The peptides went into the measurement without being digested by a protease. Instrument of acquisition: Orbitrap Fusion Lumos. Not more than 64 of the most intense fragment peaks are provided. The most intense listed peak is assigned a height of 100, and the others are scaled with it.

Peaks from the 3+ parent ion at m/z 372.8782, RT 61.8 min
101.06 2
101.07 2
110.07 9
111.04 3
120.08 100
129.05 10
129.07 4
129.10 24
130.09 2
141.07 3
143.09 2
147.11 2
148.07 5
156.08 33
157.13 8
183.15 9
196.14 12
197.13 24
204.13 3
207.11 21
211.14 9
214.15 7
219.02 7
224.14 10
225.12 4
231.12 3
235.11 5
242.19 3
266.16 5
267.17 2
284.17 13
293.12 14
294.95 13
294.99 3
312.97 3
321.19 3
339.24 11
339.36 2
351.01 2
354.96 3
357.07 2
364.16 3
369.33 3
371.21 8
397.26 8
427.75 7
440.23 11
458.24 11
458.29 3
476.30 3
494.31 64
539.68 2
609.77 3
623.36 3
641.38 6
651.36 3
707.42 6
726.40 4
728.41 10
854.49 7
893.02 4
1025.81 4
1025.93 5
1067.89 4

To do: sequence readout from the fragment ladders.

The neutral mass is 1115.613 Da for the 3+ precursor at m/z 372.8782.

The y ions, taken from the C-terminus, build up from water plus a proton (19.018):
y1 156.08: +137.06 = H
y2 284.17: +128.09 = K
y3 397.26: +113.09 = L/I
y4 494.31: +97.05 = P
y5 641.38: +147.07 = F
y6 728.41: +87.03 = S
Going from the last y ion to the whole peptide (MH+): 388.21 = an unassigned stretch

Combined: <388.21>SFPLKH. These steps give only the mass of each gap. L stands for leucine or isoleucine, which have the same mass.

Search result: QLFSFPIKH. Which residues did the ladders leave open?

388.21 = QLF (calculated 388.211)
The peptide's calculated mass is 1115.613 Da.

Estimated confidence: secure, 99%
Peak identities: {"a1": 101.07, "immonium H": 110.07, "immonium F": 120.08, "y1": 156.08, "PI-CO internal": 183.15, "FS-CO internal": 207.11, "PI internal": 211.14, "a2": 214.15, "b2-H2O": 224.14, "b2-NH3": 225.12, "FS internal": 235.11, "IK internal": 242.19, "y2-H2O": 266.16, "y2": 284.17, "y5^2+": 321.19, "PIK internal": 339.24, "b3-H2O": 371.21, "y3": 397.26, "b4-H2O": 458.24, "y4-H2O": 476.30, "y4": 494.31, "y5": 641.38, "y6": 728.41}